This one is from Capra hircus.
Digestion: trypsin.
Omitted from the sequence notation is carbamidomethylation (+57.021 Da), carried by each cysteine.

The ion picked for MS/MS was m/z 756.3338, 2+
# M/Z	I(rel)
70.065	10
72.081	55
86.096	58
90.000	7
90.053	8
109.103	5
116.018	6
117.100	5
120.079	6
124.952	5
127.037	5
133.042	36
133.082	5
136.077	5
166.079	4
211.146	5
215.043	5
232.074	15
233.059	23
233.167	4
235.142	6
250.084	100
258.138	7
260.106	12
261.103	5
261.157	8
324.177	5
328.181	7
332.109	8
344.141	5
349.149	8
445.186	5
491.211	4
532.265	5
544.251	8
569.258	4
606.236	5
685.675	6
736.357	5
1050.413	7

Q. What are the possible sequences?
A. FLDDDLTDDIVCA
Match confidence: firm

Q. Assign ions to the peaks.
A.
- y1+, 90.053
- y2+, 250.084
- y3+, 349.149
- b2+, 261.157
- b4+, 491.211
- b5+, 606.236
- b9+, 1050.413
- y2-H2O+, 232.074
- a2+, 233.167
- VC internal, 260.106
- DIV internal, 328.181
- TDD internal, 332.109
- LDD internal, 344.141
- DDLT internal, 445.186
- V immonium, 72.081
- L/I immonium, 86.096
- F immonium, 120.079
- C(cam) immonium, 133.042

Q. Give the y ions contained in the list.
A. y1, y2 and y3.